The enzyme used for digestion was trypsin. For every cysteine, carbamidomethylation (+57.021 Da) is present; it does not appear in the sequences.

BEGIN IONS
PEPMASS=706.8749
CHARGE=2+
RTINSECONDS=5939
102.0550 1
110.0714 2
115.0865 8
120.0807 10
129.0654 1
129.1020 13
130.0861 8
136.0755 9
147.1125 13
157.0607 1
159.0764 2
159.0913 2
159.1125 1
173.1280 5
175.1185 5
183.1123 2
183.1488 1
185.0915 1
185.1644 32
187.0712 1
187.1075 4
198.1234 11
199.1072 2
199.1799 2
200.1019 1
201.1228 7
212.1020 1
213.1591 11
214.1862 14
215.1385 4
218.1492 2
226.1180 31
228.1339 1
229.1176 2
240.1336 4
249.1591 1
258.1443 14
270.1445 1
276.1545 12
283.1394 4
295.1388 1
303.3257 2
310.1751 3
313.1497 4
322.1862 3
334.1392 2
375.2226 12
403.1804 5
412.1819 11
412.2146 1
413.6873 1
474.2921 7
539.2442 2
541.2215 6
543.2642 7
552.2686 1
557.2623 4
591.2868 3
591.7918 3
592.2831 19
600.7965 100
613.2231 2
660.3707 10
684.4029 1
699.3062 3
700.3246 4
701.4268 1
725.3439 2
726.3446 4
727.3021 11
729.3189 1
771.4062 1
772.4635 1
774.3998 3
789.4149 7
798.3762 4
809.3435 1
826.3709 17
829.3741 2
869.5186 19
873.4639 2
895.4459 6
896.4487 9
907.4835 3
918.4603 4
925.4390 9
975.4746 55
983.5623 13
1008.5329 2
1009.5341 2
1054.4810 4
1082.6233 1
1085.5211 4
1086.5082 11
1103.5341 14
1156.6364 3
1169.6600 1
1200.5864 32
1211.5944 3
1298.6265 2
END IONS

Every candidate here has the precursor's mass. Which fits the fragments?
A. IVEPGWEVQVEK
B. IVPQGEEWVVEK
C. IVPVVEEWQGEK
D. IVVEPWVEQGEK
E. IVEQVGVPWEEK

Choose B, IVPQGEEWVVEK.

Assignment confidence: firm, 99%
Peak labels:
- y1, 147.1125
- y2, 276.1545
- y3, 375.2226
- y4, 474.2921
- y5, 660.3707
- y6, 789.4149
- y7, 918.4603
- y8, 975.4746
- y9, 1103.5341
- y9²⁺, 552.2686
- y10, 1200.5864
- y10²⁺, 600.7965
- b2, 213.1591
- y1-H2O, 129.1020
- y1-NH3, 130.0861
- y2-H2O, 258.1443
- y6-H2O, 771.4062
- y9-H2O, 1085.5211
- y9-NH3, 1086.5082
- y9-H2O²⁺, 543.2642
- y10-H2O²⁺, 591.7918
- y10-NH3²⁺, 592.2831
- a2, 185.1644
- GE-CO internal, 159.0764
- GE internal, 187.0712
- PQ-CO internal, 198.1234
- VE-CO internal, 201.1228
- PQ internal, 226.1180
- VE internal, 229.1176
- PQG internal, 283.1394
- PQGE internal, 412.1819
- PQGEE internal, 541.2215
- PQGEEW internal, 727.3021
- imm E, 102.0550
- imm W, 159.0913